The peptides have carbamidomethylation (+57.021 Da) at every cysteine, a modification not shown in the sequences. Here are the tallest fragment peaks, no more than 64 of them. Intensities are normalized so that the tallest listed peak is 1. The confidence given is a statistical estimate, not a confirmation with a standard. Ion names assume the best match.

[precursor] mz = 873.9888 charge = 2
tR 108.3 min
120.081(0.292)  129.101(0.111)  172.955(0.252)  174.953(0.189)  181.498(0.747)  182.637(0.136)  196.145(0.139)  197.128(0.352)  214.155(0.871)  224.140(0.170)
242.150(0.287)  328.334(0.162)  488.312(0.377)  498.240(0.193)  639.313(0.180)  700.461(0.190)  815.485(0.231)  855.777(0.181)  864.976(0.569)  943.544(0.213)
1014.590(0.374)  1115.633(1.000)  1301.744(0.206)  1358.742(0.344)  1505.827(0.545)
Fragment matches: 488.31 -> y4, 700.46 -> y6 +LV, 815.49 -> y7 +D, 943.54 -> y8 +Q, 1014.59 -> y9 +A, 1115.63 -> y10 +T, 1301.74 -> y12 +SV, 1358.74 -> y13 +G, 1505.83 -> y14 +F, 242.15 -> b2 +QI, 129.10 -> y1-H2O, 224.14 -> b2-H2O, 214.16 -> a2, 864.98 -> p-H2O 2+, 120.08 -> imm F
Proposed peptide: QIFGSVTAQDLVDIIK, high
Calculated mass: 1745.9564 Da | Mass error: +3.8 ppm | Neutral mass: 1745.963 Da

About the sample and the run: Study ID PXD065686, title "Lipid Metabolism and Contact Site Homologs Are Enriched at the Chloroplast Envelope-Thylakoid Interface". The sample analysed here came from Lathyrus oleraceus. Sample conditions: material: chloroplast membrane fraction; extract: sucrose gradient membrane fraction, in-gel tryptic digest. Peptides were generated by digestion with trypsin. The peptides were measured on Orbitrap Eclipse.